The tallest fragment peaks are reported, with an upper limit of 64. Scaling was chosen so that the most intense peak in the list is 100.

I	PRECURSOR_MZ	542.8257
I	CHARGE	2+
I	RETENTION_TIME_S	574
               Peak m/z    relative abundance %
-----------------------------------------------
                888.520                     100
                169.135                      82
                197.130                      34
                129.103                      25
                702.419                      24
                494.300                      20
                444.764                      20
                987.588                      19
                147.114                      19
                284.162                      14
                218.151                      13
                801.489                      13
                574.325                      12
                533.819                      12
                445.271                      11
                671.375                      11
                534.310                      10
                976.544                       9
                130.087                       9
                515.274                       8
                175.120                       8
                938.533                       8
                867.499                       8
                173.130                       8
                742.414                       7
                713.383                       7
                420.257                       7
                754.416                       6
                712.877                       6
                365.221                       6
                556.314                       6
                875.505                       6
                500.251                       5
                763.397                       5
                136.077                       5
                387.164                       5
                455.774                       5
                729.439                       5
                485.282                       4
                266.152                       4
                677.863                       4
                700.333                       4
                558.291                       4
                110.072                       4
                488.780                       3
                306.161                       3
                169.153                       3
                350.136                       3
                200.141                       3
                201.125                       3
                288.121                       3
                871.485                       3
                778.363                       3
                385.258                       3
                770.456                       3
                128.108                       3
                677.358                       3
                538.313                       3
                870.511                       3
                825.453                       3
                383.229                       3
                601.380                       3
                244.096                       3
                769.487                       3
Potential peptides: {"PVSVKENIAK": 0.99}
Formula: C48H85N13O15
Monoisotopic mass: 1083.6288 Da
Intensity explained: 73%
Cleavages seen: 8 of 9
Protein: Dinitrogenase iron-molybdenum cofactor (DEACI_4120, A0A8S0Y0M5)
Protein positions: 91-100
Species: Acididesulfobacillus acetoxydans
Cleavage: one end was not made by the enzyme
Stretches of unproven order: E6-N7
Peak labels:
147.114 y1
218.151 y2
574.325 y5
702.419 y6
801.489 y7
888.520 y8
444.764 y8++
987.588 y9
494.300 y9++
197.130 b2
284.162 b3
383.229 b4
754.416 b7
867.499 b8
938.533 b9
129.103 y1-H2O
130.087 y1-NH3
200.141 y2-H2O
201.125 y2-NH3
556.314 y5-H2O
870.511 y8-H2O
871.485 y8-NH3
266.152 b3-H2O
365.221 b4-H2O
169.135 a2
533.819 prec-H2O++
534.310 prec-NH3++
244.096 int EN

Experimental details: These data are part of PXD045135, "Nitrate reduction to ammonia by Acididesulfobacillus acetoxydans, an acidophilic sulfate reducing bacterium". Sample origin: Acididesulfobacillus acetoxydans. Experimental condition: strain: DSM 29876; material: cells; medium: anoxic basal medium with glycerol and yeast extract; time: mid-exponential phase; treatment: sulfate as electron acceptor (20 mM sulfate). enzyme=trypsin. Mass spectrometer Orbitrap Exploris 480, fragmentation HCD.